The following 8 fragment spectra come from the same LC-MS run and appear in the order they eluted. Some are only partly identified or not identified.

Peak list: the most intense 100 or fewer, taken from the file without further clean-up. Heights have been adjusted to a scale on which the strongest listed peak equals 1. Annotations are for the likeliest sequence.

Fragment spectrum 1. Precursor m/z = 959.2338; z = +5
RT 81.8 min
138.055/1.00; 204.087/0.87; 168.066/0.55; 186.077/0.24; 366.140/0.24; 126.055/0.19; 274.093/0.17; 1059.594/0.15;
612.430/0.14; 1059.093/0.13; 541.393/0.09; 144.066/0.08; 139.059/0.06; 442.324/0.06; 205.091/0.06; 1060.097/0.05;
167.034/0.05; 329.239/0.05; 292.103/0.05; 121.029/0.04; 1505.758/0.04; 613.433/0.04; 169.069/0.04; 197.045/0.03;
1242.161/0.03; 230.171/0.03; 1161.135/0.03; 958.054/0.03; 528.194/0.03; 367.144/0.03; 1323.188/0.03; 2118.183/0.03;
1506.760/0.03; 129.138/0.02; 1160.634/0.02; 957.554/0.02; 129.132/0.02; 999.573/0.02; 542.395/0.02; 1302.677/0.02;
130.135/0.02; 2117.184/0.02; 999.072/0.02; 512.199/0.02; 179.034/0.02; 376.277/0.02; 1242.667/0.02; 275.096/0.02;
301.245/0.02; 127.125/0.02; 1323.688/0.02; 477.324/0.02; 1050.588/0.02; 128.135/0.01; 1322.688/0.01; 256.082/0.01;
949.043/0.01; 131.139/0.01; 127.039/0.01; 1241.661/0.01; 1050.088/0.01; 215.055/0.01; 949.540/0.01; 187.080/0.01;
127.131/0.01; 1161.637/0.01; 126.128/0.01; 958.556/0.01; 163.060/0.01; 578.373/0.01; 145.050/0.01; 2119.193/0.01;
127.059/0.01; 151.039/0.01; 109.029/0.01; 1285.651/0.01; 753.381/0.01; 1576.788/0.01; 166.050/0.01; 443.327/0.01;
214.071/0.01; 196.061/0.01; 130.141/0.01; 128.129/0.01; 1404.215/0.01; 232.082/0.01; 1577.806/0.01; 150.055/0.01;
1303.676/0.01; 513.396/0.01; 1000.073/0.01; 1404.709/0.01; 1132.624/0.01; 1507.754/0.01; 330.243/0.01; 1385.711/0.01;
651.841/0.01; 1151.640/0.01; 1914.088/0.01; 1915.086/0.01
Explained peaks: 138.06 = oxonium HexNAc fragment, 204.09 = oxonium HexNAc, 168.07 = oxonium HexNAc-2H2O, 186.08 = oxonium HexNAc-H2O, 366.14 = oxonium HexHexNAc, 274.09 = oxonium NeuAc-H2O, 1059.59 = Y1^2 M+1, 612.43 = b4, 1059.09 = Y1^2, 541.39 = b3, 144.07 = oxonium HexNAc fragment, 139.06 = oxonium HexNAc fragment M+1, 442.32 = b2, 205.09 = oxonium HexNAc M+1, 1060.10 = Y1^2 M+2, 329.24 = b1, 292.10 = oxonium NeuAc, 613.43 = b4 M+1, 169.07 = oxonium HexNAc-2H2O M+1, 1242.16 = Y3^2 M+1, 230.17 = intact tag, 1161.14 = Y2^2 M+1, 958.05 = Y0^2 M+1, 528.19 = oxonium Hex2HexNAc, 367.14 = oxonium HexHexNAc M+1, 1323.19 = Y4^2 M+1, 2118.18 = Y1 M+1, 129.14 = reporter, 1160.63 = Y2^2, 957.55 = Y0^2, 129.13 = reporter, 542.40 = b3 M+1, 1302.68 = y10, 130.14 = reporter, 2117.18 = Y1, 512.20 = oxonium HexHexNAcFuc, 376.28 = y1, 1242.67 = Y3^2 M+2, 275.10 = oxonium NeuAc-H2O M+1, 301.25 = a1, 127.13 = reporter, 1323.69 = Y4^2 M+2, 477.32 = y2, 128.14 = reporter, 1322.69 = Y4^2, 131.14 = reporter, 1241.66 = Y3^2, 187.08 = oxonium HexNAc-H2O M+1, 127.13 = reporter, 1161.64 = Y2^2 M+2, 126.13 = reporter, 958.56 = Y0^2 M+2, 578.37 = y3, 2119.19 = Y1 M+2, 443.33 = b2 M+1, 130.14 = reporter, 128.13 = reporter, 1303.68 = y10 M+1, 330.24 = b1 M+1
What it could be:
#1 (+229.16)-VLVAPPSEEAN(+2878.02)TTK(+229.16) (prob. 90%)

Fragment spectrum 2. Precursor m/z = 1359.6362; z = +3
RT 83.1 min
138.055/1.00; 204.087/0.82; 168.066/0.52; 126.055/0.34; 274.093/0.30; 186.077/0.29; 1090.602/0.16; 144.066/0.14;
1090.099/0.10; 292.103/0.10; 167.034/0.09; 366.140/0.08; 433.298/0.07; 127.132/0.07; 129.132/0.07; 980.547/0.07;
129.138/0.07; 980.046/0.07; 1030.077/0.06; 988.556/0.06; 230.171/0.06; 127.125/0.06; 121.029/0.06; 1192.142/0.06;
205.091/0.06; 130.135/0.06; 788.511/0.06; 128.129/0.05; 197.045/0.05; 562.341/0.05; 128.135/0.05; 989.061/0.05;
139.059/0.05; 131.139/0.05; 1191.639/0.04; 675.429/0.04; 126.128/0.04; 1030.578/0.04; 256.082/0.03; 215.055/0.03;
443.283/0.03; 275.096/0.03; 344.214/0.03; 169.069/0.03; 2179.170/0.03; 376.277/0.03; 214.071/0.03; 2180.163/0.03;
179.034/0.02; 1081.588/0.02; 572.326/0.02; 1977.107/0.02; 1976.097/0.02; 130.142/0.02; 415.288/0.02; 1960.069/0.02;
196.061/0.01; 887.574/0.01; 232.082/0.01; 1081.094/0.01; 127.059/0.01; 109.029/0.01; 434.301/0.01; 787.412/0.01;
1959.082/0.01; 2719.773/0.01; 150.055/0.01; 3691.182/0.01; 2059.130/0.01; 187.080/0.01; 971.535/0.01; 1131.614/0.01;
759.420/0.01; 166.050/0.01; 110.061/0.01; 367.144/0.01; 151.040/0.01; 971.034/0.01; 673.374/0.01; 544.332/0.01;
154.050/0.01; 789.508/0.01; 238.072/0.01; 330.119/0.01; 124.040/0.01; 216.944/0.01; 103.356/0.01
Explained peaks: 138.06 = oxonium HexNAc fragment, 204.09 = oxonium HexNAc, 168.07 = oxonium HexNAc-2H2O, 274.09 = oxonium NeuAc-H2O, 186.08 = oxonium HexNAc-H2O, 1090.60 = Y1^2 M+1, 144.07 = oxonium HexNAc fragment, 1090.10 = Y1^2, 292.10 = oxonium NeuAc, 366.14 = oxonium HexHexNAc, 433.30 = y2, 127.13 = reporter, 129.13 = reporter, 129.14 = reporter, 988.56 = Y0^2, 230.17 = intact tag, 127.13 = reporter, 1192.14 = Y2^2 M+1, 205.09 = oxonium HexNAc M+1, 130.14 = reporter, 788.51 = y5, 128.13 = reporter, 562.34 = y3, 128.14 = reporter, 989.06 = Y0^2 M+1, 139.06 = oxonium HexNAc fragment M+1, 131.14 = reporter, 1191.64 = Y2^2, 675.43 = y4, 126.13 = reporter, 443.28 = b2, 275.10 = oxonium NeuAc-H2O M+1, 344.21 = b1, 169.07 = oxonium HexNAc-2H2O M+1, 376.28 = y1, 572.33 = b3, 1977.11 = Y0 M+1, 1976.10 = Y0, 130.14 = reporter, 415.29 = a2, 887.57 = y6, 434.30 = y2 M+1, 187.08 = oxonium HexNAc-H2O M+1, 367.14 = oxonium HexHexNAc M+1, 544.33 = y3-18, 789.51 = y5 M+1
What it could be:
#1 (+229.16)-NVETNNSTVLIEGK(+229.16) plus an N-glycan near 2101 Da; its composition is open (prob. 90%)

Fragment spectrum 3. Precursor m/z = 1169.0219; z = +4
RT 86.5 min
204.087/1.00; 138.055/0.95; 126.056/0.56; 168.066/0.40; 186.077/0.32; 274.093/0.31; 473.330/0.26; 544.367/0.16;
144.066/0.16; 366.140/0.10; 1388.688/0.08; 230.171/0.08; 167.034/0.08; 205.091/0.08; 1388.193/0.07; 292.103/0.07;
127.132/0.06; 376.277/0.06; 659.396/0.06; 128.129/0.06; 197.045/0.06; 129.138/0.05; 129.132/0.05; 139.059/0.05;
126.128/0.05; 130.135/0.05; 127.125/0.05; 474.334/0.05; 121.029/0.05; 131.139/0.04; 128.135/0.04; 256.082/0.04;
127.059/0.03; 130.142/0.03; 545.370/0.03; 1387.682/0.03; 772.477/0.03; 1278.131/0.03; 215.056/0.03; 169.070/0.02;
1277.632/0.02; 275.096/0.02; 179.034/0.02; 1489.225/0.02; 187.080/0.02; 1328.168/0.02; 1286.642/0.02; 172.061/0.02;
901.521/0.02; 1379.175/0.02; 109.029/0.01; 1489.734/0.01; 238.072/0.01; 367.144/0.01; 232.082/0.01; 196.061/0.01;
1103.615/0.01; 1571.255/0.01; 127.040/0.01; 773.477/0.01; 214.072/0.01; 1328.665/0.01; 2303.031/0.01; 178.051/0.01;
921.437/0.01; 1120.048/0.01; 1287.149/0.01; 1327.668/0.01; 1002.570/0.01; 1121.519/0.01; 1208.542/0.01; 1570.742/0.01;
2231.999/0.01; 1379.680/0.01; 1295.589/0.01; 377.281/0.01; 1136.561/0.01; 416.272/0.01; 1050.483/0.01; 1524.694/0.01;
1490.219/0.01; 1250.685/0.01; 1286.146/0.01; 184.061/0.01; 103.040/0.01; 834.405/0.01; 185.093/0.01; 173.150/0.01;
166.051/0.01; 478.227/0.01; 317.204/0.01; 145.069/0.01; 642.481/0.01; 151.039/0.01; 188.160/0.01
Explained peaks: 204.09 = oxonium HexNAc, 138.06 = oxonium HexNAc fragment, 168.07 = oxonium HexNAc-2H2O, 186.08 = oxonium HexNAc-H2O, 473.33 = y2, 544.37 = y3, 144.07 = oxonium HexNAc fragment, 366.14 = oxonium HexHexNAc, 1388.69 = Y1^2 M+2, 230.17 = intact tag, 205.09 = oxonium HexNAc M+1, 1388.19 = Y1^2 M+1, 127.13 = reporter, 376.28 = y1, 659.40 = y4, 128.13 = reporter, 129.14 = reporter, 129.13 = reporter, 139.06 = oxonium HexNAc fragment M+1, 126.13 = reporter, 130.14 = reporter, 127.13 = reporter, 474.33 = y2 M+1, 131.14 = reporter, 128.14 = reporter, 130.14 = reporter, 545.37 = y3 M+1, 1387.68 = Y1^2, 772.48 = y5, 169.07 = oxonium HexNAc-2H2O M+1, 1489.23 = Y2^2, 187.08 = oxonium HexNAc-H2O M+1, 901.52 = y6, 1489.73 = Y2^2 M+1, 367.14 = oxonium HexHexNAc M+1, 1103.62 = y8, 773.48 = y5 M+1, 377.28 = y1 M+1, 478.23 = int. TQFT, 145.07 = oxonium HexNAc fragment M+1
What it could be:
#1 (+229.16)-GTNESEASSTQFTTEIDAPK(+229.16), glycosylated (about 2102 Da of glycan, composition uncertain) (prob. 90%)

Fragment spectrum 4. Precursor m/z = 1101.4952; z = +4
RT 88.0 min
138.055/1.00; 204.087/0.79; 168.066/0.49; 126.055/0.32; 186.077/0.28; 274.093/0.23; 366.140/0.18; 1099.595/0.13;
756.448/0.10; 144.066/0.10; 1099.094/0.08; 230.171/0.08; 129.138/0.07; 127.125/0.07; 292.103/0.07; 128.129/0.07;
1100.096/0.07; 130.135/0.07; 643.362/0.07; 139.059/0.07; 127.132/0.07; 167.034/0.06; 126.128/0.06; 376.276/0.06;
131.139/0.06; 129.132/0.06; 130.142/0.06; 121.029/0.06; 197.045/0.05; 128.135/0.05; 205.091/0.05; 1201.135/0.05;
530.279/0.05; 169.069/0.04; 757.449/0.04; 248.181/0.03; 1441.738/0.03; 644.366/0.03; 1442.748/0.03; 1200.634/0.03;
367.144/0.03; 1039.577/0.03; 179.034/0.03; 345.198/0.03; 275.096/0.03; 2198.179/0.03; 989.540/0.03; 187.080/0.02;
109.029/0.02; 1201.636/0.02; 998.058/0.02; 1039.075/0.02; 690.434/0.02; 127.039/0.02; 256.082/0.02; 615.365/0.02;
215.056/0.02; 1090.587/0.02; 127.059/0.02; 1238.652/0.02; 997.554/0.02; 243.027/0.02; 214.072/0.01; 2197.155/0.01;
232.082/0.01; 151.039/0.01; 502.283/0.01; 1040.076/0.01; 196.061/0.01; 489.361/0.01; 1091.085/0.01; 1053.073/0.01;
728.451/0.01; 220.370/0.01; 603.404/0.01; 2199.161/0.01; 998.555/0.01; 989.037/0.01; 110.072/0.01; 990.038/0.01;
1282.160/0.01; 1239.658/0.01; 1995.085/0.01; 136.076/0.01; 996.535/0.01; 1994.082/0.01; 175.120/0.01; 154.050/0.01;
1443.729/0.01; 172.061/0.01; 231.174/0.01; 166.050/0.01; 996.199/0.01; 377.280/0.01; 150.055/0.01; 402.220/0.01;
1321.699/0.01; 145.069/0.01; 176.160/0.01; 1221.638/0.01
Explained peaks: 138.06 = oxonium HexNAc fragment, 204.09 = oxonium HexNAc, 168.07 = oxonium HexNAc-2H2O, 186.08 = oxonium HexNAc-H2O, 274.09 = oxonium NeuAc-H2O, 366.14 = oxonium HexHexNAc, 1099.60 = Y1^2 M+1, 756.45 = b5, 144.07 = oxonium HexNAc fragment, 1099.09 = Y1^2, 230.17 = intact tag, 129.14 = reporter, 127.13 = reporter, 292.10 = oxonium NeuAc, 128.13 = reporter, 1100.10 = Y1^2 M+2, 130.14 = reporter, 643.36 = b4, 139.06 = oxonium HexNAc fragment M+1, 127.13 = reporter, 126.13 = reporter, 376.28 = y1, 131.14 = reporter, 129.13 = reporter, 130.14 = reporter, 128.14 = reporter, 205.09 = oxonium HexNAc M+1, 1201.14 = Y2^2 M+1, 530.28 = b3, 169.07 = oxonium HexNAc-2H2O M+1, 757.45 = b5 M+1, 644.37 = b4 M+1, 1200.63 = Y2^2, 367.14 = oxonium HexHexNAc M+1, 345.20 = b1, 275.10 = oxonium NeuAc-H2O M+1, 187.08 = oxonium HexNAc-H2O M+1, 1201.64 = Y2^2 M+2, 998.06 = Y0^2 M+1, 690.43 = y4, 615.37 = a4, 1238.65 = y9, 997.55 = Y0^2, 502.28 = a3, 489.36 = y2, 728.45 = a5, 603.40 = y3, 998.56 = Y0^2 M+2, 1239.66 = y9 M+1, 231.17 = intact tag M+1, 377.28 = y1 M+1, 145.07 = oxonium HexNAc fragment M+1
What it could be:
#1 (+229.16)-DGQLLPSSN(+2407.85)YSNIK(+229.16) as its M+1 isotope (prob. 90%)

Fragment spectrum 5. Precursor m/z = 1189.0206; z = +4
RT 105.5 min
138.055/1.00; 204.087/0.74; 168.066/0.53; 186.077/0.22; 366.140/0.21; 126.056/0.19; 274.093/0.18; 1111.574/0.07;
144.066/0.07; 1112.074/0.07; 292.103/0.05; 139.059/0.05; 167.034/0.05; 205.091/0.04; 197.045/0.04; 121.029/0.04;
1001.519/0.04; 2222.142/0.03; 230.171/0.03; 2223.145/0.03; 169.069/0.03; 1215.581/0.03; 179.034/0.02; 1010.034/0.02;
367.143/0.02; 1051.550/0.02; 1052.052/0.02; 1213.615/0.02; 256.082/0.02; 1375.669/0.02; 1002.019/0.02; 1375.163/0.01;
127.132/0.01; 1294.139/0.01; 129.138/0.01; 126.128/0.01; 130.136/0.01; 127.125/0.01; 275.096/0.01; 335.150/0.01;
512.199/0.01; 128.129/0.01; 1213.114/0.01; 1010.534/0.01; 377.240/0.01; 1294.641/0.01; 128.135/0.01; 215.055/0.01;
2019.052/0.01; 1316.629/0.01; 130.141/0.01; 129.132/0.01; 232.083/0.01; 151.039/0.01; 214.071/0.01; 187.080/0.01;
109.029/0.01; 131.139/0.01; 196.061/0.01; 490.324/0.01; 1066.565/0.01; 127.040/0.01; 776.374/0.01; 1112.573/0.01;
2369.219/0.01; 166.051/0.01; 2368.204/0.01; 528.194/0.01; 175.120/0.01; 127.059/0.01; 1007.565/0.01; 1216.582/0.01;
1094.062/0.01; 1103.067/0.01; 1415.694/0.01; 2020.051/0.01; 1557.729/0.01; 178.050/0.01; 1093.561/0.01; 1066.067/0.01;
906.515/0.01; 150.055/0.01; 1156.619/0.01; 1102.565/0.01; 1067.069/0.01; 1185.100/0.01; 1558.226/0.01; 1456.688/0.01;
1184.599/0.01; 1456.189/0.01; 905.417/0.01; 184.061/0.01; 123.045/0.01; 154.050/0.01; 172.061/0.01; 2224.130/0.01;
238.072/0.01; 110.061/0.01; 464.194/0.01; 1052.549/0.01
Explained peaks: 138.06 = oxonium HexNAc fragment, 204.09 = oxonium HexNAc, 168.07 = oxonium HexNAc-2H2O, 186.08 = oxonium HexNAc-H2O, 366.14 = oxonium HexHexNAc, 274.09 = oxonium NeuAc-H2O, 1111.57 = Y1^2, 144.07 = oxonium HexNAc fragment, 1112.07 = Y1^2 M+1, 292.10 = oxonium NeuAc, 139.06 = oxonium HexNAc fragment M+1, 205.09 = oxonium HexNAc M+1, 2222.14 = Y1, 230.17 = intact tag, 2223.15 = Y1 M+1, 169.07 = oxonium HexNAc-2H2O M+1, 1215.58 = y10, 1010.03 = Y0^2, 367.14 = oxonium HexHexNAc M+1, 1213.62 = Y2^2 M+1, 1375.67 = Y4^2 M+1, 1375.16 = Y4^2, 127.13 = reporter, 1294.14 = Y3^2, 129.14 = reporter, 126.13 = reporter, 130.14 = reporter, 127.13 = reporter, 275.10 = oxonium NeuAc-H2O M+1, 335.15 = y2, 512.20 = oxonium HexHexNAcFuc, 128.13 = reporter, 1213.11 = Y2^2, 1010.53 = Y0^2 M+1, 377.24 = b1, 1294.64 = Y3^2 M+1, 128.14 = reporter, 2019.05 = Y0, 1316.63 = y11, 130.14 = reporter, 129.13 = reporter, 187.08 = oxonium HexNAc-H2O M+1, 131.14 = reporter, 1112.57 = Y1^2 M+2, 1216.58 = y10 M+1, 2020.05 = Y0 M+1, 2224.13 = Y1 M+2
What it could be:
#1 (+229.16)-FLNVTPNVEVNVEC(+57.02)R, glycosylated (about 2733 Da of glycan, composition uncertain), taking the precursor as the M+1 isotope peak (prob. 90%)

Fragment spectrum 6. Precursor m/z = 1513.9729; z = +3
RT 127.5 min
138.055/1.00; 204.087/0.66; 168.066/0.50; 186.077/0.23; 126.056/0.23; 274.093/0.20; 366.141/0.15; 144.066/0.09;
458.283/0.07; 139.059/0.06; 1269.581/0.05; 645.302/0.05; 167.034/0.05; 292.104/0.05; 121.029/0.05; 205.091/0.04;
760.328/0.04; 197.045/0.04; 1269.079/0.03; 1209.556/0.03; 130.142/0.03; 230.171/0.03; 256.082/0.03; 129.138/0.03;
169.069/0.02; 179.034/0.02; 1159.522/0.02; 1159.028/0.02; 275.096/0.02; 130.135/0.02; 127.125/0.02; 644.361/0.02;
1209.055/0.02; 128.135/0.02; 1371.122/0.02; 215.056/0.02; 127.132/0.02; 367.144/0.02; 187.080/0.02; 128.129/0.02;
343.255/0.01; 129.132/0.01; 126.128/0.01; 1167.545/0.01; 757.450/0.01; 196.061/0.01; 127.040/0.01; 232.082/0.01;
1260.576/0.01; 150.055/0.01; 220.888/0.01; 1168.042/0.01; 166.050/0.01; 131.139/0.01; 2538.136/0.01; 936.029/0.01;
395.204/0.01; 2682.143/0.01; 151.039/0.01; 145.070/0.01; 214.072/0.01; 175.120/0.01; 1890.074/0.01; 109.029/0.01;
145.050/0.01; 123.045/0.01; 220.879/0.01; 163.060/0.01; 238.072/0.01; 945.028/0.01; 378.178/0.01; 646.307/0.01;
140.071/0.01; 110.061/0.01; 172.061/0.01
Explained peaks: 138.06 = oxonium HexNAc fragment, 204.09 = oxonium HexNAc, 168.07 = oxonium HexNAc-2H2O, 186.08 = oxonium HexNAc-H2O, 274.09 = oxonium NeuAc-H2O, 366.14 = oxonium HexHexNAc, 144.07 = oxonium HexNAc fragment, 458.28 = b2, 139.06 = oxonium HexNAc fragment M+1, 1269.58 = Y1^2 M+1, 645.30 = y5, 292.10 = oxonium NeuAc, 205.09 = oxonium HexNAc M+1, 760.33 = y6, 1269.08 = Y1^2, 130.14 = reporter, 230.17 = intact tag, 129.14 = reporter, 169.07 = oxonium HexNAc-2H2O M+1, 275.10 = oxonium NeuAc-H2O M+1, 130.14 = reporter, 127.13 = reporter, 644.36 = b3, 128.14 = reporter, 127.13 = reporter, 367.14 = oxonium HexHexNAc M+1, 187.08 = oxonium HexNAc-H2O M+1, 128.13 = reporter, 343.26 = b1, 129.13 = reporter, 126.13 = reporter, 1167.55 = Y0^2, 757.45 = b4, 1168.04 = Y0^2 M+1, 131.14 = reporter, 145.07 = oxonium HexNAc fragment M+1, 646.31 = y5 M+1
What it could be:
#1 (+229.16)-LDWLGNC(+57.02)SGLNDDSYGYR, glycosylated (about 2206 Da of glycan, composition uncertain) (prob. 90%)

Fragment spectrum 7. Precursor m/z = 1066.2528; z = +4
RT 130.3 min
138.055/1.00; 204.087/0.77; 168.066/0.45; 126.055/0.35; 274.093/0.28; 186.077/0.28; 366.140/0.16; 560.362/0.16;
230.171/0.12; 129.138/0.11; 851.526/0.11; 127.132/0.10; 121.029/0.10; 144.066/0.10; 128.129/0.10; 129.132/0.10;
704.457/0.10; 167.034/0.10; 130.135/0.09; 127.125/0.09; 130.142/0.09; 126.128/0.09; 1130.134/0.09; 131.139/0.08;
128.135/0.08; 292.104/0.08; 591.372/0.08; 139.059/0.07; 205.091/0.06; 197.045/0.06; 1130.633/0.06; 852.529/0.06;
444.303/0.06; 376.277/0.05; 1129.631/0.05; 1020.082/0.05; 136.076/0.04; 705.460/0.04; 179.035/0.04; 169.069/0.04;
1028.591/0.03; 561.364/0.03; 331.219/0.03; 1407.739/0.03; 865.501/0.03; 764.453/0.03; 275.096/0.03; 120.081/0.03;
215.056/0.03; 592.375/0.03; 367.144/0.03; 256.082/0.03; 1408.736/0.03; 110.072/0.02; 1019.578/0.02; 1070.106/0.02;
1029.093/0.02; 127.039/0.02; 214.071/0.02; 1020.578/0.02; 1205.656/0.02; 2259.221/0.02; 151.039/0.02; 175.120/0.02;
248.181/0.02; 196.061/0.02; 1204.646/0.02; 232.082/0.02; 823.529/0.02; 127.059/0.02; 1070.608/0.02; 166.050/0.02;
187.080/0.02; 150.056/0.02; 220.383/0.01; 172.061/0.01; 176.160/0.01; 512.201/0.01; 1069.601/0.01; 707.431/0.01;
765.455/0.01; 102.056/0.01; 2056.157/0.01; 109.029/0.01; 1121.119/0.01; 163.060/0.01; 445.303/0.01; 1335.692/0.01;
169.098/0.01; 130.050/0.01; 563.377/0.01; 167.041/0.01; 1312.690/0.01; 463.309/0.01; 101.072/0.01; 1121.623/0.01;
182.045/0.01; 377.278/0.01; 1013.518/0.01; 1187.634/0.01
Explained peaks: none made
What it could be: not identified

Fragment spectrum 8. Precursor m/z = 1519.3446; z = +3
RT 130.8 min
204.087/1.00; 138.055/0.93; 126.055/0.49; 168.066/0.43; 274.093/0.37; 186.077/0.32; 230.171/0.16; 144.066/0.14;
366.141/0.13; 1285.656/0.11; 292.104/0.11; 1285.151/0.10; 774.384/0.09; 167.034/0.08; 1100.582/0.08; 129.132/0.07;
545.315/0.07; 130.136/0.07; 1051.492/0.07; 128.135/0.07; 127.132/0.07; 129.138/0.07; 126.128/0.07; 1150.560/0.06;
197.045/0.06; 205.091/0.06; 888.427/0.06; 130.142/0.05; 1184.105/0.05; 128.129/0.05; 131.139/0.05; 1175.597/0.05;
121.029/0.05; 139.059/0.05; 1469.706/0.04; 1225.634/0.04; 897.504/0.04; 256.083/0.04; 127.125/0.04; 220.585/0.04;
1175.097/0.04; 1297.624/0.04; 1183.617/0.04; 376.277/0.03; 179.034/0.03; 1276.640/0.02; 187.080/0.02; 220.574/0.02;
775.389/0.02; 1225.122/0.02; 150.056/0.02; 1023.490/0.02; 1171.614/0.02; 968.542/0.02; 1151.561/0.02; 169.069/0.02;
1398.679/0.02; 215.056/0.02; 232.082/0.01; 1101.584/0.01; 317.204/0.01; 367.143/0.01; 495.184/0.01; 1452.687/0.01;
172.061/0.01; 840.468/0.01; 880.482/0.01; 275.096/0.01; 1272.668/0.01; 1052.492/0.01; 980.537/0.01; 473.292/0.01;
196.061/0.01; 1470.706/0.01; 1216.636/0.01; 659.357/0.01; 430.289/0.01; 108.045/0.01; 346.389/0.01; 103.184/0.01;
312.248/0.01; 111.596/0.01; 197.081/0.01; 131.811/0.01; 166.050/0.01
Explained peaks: 204.09 = oxonium HexNAc, 138.06 = oxonium HexNAc fragment, 168.07 = oxonium HexNAc-2H2O, 274.09 = oxonium NeuAc-H2O, 186.08 = oxonium HexNAc-H2O, 230.17 = intact tag, 144.07 = oxonium HexNAc fragment, 366.14 = oxonium HexHexNAc, 1285.66 = Y1^2 M+1, 292.10 = oxonium NeuAc, 1285.15 = Y1^2, 774.38 = b5, 129.13 = reporter, 545.32 = b3, 130.14 = reporter, 1051.49 = b7, 128.14 = reporter, 127.13 = reporter, 129.14 = reporter, 126.13 = reporter, 1150.56 = b8, 205.09 = oxonium HexNAc M+1, 888.43 = b6, 130.14 = reporter, 128.13 = reporter, 131.14 = reporter, 139.06 = oxonium HexNAc fragment M+1, 1469.71 = b11, 897.50 = y5, 127.13 = reporter, 1297.62 = b9, 1183.62 = Y0^2, 376.28 = y1, 187.08 = oxonium HexNAc-H2O M+1, 775.39 = b5 M+1, 1023.49 = a7, 968.54 = y6, 1151.56 = b8 M+1, 169.07 = oxonium HexNAc-2H2O M+1, 1398.68 = b10, 317.20 = b1, 367.14 = oxonium HexHexNAc M+1, 1452.69 = b11-17, 880.48 = y5-17, 275.10 = oxonium NeuAc-H2O M+1, 1052.49 = b7 M+1, 473.29 = y2-17, 1470.71 = b11 M+1, 659.36 = b4, 430.29 = b2
What it could be:
#1 (+229.16)-SLDNDNYVFTAPYFNK(+229.16) carrying about 2190 Da of N-glycan of unsettled composition (prob. 90%)

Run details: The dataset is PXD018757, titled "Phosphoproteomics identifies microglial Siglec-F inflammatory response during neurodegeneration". The analysed material came from Mus musculus. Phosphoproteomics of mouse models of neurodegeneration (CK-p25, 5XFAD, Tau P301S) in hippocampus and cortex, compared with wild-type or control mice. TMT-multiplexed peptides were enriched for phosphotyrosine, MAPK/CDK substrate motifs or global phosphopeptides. Experimental condition: method: TMT labelled, phosphopeptide enrichment, LC-MS/MS. Protein digestion was performed with trypsin. MS/MS fragmentation: HCD.